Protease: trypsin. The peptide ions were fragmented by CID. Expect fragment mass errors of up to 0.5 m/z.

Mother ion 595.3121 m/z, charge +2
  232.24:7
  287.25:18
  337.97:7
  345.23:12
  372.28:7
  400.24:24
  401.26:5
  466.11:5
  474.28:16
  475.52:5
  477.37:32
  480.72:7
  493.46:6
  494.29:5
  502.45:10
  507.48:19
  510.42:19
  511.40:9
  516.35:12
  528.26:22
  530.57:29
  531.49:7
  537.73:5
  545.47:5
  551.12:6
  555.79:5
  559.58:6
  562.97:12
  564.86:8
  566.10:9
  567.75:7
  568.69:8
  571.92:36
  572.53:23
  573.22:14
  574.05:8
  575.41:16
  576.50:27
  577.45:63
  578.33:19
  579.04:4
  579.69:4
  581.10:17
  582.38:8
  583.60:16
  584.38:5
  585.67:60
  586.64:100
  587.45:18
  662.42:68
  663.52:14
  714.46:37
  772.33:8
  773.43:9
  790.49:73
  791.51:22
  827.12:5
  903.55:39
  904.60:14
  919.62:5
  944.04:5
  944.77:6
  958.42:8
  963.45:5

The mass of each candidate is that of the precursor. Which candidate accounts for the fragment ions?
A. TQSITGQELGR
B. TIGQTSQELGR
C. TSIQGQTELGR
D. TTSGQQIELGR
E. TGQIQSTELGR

E

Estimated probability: 99%
Assigned peaks: 232.24 -> y2, 345.23 -> y3, 474.28 -> y4, 575.41 -> y5, 662.42 -> y6, 790.49 -> y7, 903.55 -> y8, 516.35 -> y9^2, 287.25 -> b3, 400.24 -> b4, 528.26 -> b5, 958.42 -> b9, 773.43 -> y7-NH3, 510.42 -> b5-H2O, 372.28 -> a4, 586.64 -> p-H2O^2, 401.26 -> b4+i, 663.52 -> y6+i, 791.51 -> y7+i, 904.60 -> y8+i